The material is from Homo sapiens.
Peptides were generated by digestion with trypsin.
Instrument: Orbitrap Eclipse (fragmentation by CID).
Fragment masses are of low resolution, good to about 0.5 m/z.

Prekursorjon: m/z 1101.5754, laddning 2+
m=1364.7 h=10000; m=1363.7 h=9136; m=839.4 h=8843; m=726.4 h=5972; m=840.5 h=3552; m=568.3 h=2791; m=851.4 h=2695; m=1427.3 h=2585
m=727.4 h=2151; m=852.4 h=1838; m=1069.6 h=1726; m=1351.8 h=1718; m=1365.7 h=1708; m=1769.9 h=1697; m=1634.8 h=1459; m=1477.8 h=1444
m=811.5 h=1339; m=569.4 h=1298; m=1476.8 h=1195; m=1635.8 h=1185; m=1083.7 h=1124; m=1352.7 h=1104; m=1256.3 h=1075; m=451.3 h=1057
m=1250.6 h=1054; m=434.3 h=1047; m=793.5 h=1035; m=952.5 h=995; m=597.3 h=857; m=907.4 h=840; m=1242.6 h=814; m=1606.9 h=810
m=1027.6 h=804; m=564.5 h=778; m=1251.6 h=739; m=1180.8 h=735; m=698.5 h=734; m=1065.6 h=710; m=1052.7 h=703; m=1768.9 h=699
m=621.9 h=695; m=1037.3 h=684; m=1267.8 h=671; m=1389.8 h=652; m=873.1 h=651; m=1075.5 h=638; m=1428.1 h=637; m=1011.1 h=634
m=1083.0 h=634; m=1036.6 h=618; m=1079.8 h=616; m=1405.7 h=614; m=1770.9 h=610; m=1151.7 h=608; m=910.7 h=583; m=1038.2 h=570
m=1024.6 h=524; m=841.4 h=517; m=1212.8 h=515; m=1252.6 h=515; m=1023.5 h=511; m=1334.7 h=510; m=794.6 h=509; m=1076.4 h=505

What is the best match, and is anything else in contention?
[TMTpro]-EYEIPSNLTPADVFFR [confident, 99%]

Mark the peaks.
434.3 -> b1, 451.3 -> y3-H2O, 568.3 -> y4, 597.3 -> b2, 698.5 -> a3, 726.4 -> b3, 727.4 -> b3 iso1, 811.5 -> a4, 839.4 -> b4, 840.5 -> b4 iso1, 851.4 -> y7, 852.4 -> y7 iso1, 952.5 -> y8, 1023.5 -> b6, 1065.6 -> y9, 1250.6 -> b8, 1251.6 -> b8 iso1, 1334.7 -> b9-NH3, 1351.8 -> b9, 1352.7 -> b9 iso1, 1363.7 -> y12, 1476.8 -> y13, 1634.8 -> b12, 1635.8 -> b12 iso1, 1768.9 -> y15

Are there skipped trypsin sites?
Zero missed sites.